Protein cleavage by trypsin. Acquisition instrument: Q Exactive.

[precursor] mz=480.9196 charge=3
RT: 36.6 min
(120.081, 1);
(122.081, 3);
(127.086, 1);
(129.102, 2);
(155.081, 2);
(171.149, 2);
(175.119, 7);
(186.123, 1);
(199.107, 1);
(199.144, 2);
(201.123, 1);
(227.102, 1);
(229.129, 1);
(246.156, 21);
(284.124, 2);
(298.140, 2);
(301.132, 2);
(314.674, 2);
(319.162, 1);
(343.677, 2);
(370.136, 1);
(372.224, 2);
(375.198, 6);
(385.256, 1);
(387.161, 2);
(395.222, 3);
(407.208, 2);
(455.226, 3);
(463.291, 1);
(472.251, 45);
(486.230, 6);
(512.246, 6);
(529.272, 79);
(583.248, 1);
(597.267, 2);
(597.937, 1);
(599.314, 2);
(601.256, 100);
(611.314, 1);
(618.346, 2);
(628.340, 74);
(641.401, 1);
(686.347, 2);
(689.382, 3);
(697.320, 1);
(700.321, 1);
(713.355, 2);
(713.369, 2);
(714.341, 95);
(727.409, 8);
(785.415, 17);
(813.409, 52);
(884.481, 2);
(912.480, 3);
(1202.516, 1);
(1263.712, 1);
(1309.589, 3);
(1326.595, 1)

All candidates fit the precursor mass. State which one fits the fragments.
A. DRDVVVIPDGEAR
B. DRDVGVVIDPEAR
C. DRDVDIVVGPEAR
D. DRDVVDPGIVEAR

C fits best.

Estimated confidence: confident
Peak assignments: y1 175.119, y2 246.156, y3 375.198, y4 472.251, y5 529.272, y6 628.340, y6^2+ 314.674, y7 727.409, b3 387.161, b4 486.230, b5 601.256, b5^2+ 301.132, b6 714.341, b7 813.409, b7^2+ 407.208, b8 912.480, y2-17 229.129, y4-17 455.226, y5-17 512.246, y6-17 611.314, b3-17 370.136, b5-18 583.248, b6-17 697.320, a6 686.347, a7 785.415, a8 884.481, internal-GP-28 127.086, internal-GP 155.081, internal-VV-28 171.149, internal-PE-28 199.107, internal-VV 199.144, internal-PE 227.102, internal-GPE 284.124, internal-PEA 298.140